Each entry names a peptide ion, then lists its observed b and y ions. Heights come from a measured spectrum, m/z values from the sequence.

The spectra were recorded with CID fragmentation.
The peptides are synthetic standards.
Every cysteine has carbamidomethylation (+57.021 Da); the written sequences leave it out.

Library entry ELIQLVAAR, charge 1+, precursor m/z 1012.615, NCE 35
[317.193, 5] (y3+); [356.218, 11] (b3+); [416.262, 6] (y4+); [484.277, 27] (b4+); [529.346, 11] (y5+); [597.361, 32] (b5+); [657.404, 9] (y6+); [696.429, 17] (b6+); [767.466, 12] (b7+); [770.488, 10] (y7+);
[838.503, 7] (b8+); [883.572, 100] (y8+)

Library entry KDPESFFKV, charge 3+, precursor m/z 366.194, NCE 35
[118.086, 10] (y1+); [171.095, 1] (b3++); [197.128, 6] (y3++); [235.616, 18] (b4++); [244.129, 3] (b2+); [246.181, 10] (y2+); [270.663, 43] (y4++); [279.132, 25] (b5++); [314.179, 30] (y5++); [341.182, 1] (b3+);
[352.666, 40] (b6++); [393.250, 100] (y3+); [426.200, 2] (b7++); [427.226, 2] (y7++); [470.225, 34] (b4+); [490.248, 22] (b8++); [540.318, 37] (y4+); [557.257, 32] (b5+); [627.350, 16] (y5+); [704.325, 1] (b6+);
[851.393, 1] (b7+); [853.445, 1] (y7+)

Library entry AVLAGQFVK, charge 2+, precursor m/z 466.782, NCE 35
[147.113, 3] (y1+); [171.113, 23] (b2+); [246.181, 2] (y2+); [261.158, 1] (y4++); [284.197, 23] (b3+); [355.234, 29] (b4+); [381.729, 78] (y7++); [393.250, 3] (y3+); [412.255, 5] (b5+); [431.263, 2] (y8++);
[521.308, 3] (y4+); [540.314, 3] (b6+); [578.330, 54] (y5+); [649.367, 51] (y6+); [687.382, 3] (b7+); [762.451, 100] (y7+); [786.451, 16] (b8+)

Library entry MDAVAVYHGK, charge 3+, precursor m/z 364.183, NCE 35
[147.113, 1] (y1+); [171.100, 4] (y3++); [204.134, 1] (y2+); [247.075, 12] (b2+); [252.632, 1] (y4++); [302.166, 2] (y5++); [318.112, 2] (b3+); [337.685, 10] (y6++); [341.193, 4] (y3+); [387.219, 10] (y7++);
[417.180, 1] (b4+); [422.737, 29] (y8++); [472.718, 1] (b9++); [480.251, 100] (y9++); [488.217, 3] (b5+); [504.257, 8] (y4+); [587.286, 1] (b6+); [603.325, 4] (y5+); [674.362, 10] (y6+); [750.349, 1] (b7+);
[773.430, 1] (y7+)

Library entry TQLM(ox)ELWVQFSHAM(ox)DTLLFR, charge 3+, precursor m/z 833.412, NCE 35
[322.187, 1] (y2+); [325.205, 1] (y5++); [343.198, 4] (b3+); [435.271, 1] (y3+); [456.236, 4] (y7++); [490.233, 3] (b4+); [548.355, 2] (y4+); [560.284, 3] (y9++); [619.276, 4] (b5+); [649.403, 6] (y5+);
[677.335, 8] (y11++); [732.360, 11] (b6+); [741.364, 12] (y12++); [764.430, 2] (y6+); [790.898, 23] (y13++); [794.385, 8] (b13++); [883.938, 40] (y14++); [911.466, 2] (y7+); [918.439, 7] (b7+); [925.416, 3] (b15++);
[940.480, 19] (y15++); [982.503, 5] (y8+); [1005.001, 29] (y16++); [1017.507, 3] (b8+); [1032.482, 2] (b17++); [1078.519, 37] (y17++); [1089.024, 2] (b18++); [1119.562, 4] (y9+); [1135.061, 100] (y18++); [1145.566, 2] (b9+);
[1162.558, 2] (b19++); [1206.594, 2] (y10+); [1292.634, 2] (b10+); [1353.662, 1] (y11+); [1379.666, 1] (b11+); [1481.721, 1] (y12+); [1516.725, 1] (b12+); [1580.789, 1] (y13+); [1950.872, 1] (b16+)

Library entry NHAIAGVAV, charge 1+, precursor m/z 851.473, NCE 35
[252.109, 1] (b2+); [288.192, 1] (y3+); [323.146, 8] (b3+); [345.213, 1] (y4+); [416.250, 1] (y5+); [436.230, 13] (b4+); [507.267, 14] (b5+); [529.334, 2] (y6+); [564.289, 11] (b6+); [600.372, 2] (y7+);
[663.357, 100] (b7+); [734.394, 60] (b8+); [737.430, 1] (y8+)

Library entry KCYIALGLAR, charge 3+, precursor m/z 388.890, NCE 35
[145.070, 1] (b2++); [175.119, 31] (y1+); [180.124, 2] (y3++); [208.634, 7] (y4++); [246.156, 18] (y2+); [265.176, 36] (y5++); [283.144, 4] (b4++); [289.133, 4] (b2+); [300.695, 6] (y6++); [318.662, 23] (b5++);
[357.237, 9] (y7++); [359.240, 21] (y3+); [375.204, 83] (b6++); [403.715, 20] (b7++); [416.262, 100] (y4+); [452.196, 6] (b3+); [460.257, 26] (b8++); [495.776, 5] (b9++); [529.346, 19] (y5+); [565.280, 11] (b4+);
[600.383, 3] (y6+); [636.317, 55] (b5+); [713.467, 1] (y7+); [749.401, 6] (b6+); [806.423, 3] (b7+); [876.530, 1] (y8+); [919.507, 1] (b8+)

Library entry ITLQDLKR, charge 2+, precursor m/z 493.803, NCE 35
[175.119, 10] (y1+); [215.139, 22] (b2+); [266.166, 1] (y4++); [303.214, 5] (y2+); [328.223, 1] (b3+); [330.195, 5] (y5++); [386.737, 93] (y6++); [406.747, 1] (b7++); [416.298, 15] (y3+); [437.261, 100] (y7++);
[456.282, 3] (b4+); [531.325, 38] (y4+); [571.309, 6] (b5+); [659.383, 50] (y5+); [684.393, 2] (b6+); [772.468, 91] (y6+); [812.488, 4] (b7+); [873.515, 16] (y7+)

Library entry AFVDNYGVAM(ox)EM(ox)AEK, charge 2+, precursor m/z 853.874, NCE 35
[276.155, 1] (y2+); [318.181, 2] (b3+); [347.193, 4] (y3+); [433.208, 6] (b4+); [470.709, 1] (y8++); [494.228, 7] (y4+); [547.251, 5] (b5+); [580.752, 1] (y10++); [623.271, 14] (y5+); [637.773, 3] (y11++);
[695.287, 7] (y12++); [710.314, 21] (b6+); [744.821, 22] (y13++); [767.336, 5] (b7+); [770.306, 28] (y6+); [818.355, 1] (y14++); [841.343, 93] (y7+); [866.404, 6] (b8+); [937.441, 6] (b9+); [940.411, 15] (y8+);
[997.433, 100] (y9+); [1084.477, 7] (b10+); [1160.496, 23] (y10+); [1213.519, 4] (b11+); [1274.539, 16] (y11+); [1360.555, 4] (b12+); [1389.566, 19] (y12+); [1431.592, 3] (b13+); [1488.635, 2] (y13+); [1560.635, 9] (b14+)

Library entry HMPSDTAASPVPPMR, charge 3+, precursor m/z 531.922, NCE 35
[175.119, 2] (y1+); [202.110, 1] (y3++); [227.099, 1] (b4++); [250.636, 4] (y4++); [269.107, 1] (b2+); [300.170, 1] (y5++); [306.159, 1] (y2+); [335.137, 1] (b6++); [348.697, 5] (y6++); [366.159, 1] (b3+);
[370.655, 1] (b7++); [392.213, 5] (y7++); [403.212, 2] (y3+); [406.174, 4] (b8++); [427.731, 1] (y8++); [449.690, 8] (b9++); [453.191, 3] (b4+); [463.250, 1] (y9++); [498.216, 6] (b10++); [500.265, 11] (y4+);
[513.774, 100] (y10++); [547.750, 3] (b11++); [568.218, 1] (b5+); [571.287, 2] (y11++); [596.277, 1] (b12++); [599.333, 2] (y5+); [614.803, 2] (y12++); [644.803, 1] (b13++); [663.330, 2] (y13++); [696.386, 9] (y6+);
[710.323, 4] (b14++); [740.303, 6] (b7+); [783.418, 2] (y7+); [811.340, 4] (b8+); [854.455, 2] (y8+); [898.372, 3] (b9+); [925.492, 1] (y9+); [1026.540, 1] (y10+); [1094.494, 1] (b11+)

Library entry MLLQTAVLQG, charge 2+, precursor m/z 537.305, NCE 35
[204.098, 17] (y2+); [245.132, 5] (b2+); [317.182, 65] (y3+); [358.216, 7] (b3+); [416.250, 47] (y4+); [486.274, 36] (b4+); [487.287, 13] (y5+); [587.322, 10] (b5+); [588.335, 19] (y6+); [658.359, 58] (b6+);
[716.394, 9] (y7+); [757.428, 100] (b7+); [829.478, 4] (y8+); [870.512, 31] (b8+); [942.562, 1] (y9+)

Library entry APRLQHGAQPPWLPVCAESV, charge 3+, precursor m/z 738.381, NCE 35
[205.118, 1] (y2+); [283.674, 1] (b5++); [325.198, 1] (b3+); [334.161, 1] (y3+); [352.204, 1] (b6++); [380.714, 2] (b7++); [405.198, 1] (y4+); [416.233, 1] (b8++); [438.282, 1] (b4+); [480.262, 16] (b9++);
[528.789, 4] (b10++); [565.229, 6] (y5+); [566.341, 2] (b5+); [577.315, 1] (b11++); [664.297, 4] (y6+); [703.400, 3] (b6+); [726.897, 100] (b13++); [760.421, 1] (b7+); [761.350, 27] (y7+); [775.423, 2] (b14++);
[824.401, 1] (y15++); [824.957, 32] (b15++); [831.458, 1] (b8+); [874.434, 8] (y8+); [888.430, 1] (y16++); [959.517, 3] (b9+); [1056.570, 1] (b10+); [1060.513, 1] (y9+); [1071.549, 1] (y19++); [1153.623, 1] (b11+);
[1157.566, 1] (y10+); [1254.619, 5] (y11+); [1339.702, 1] (b12+); [1452.786, 1] (b13+); [1453.714, 1] (y13+); [1510.736, 1] (y14+)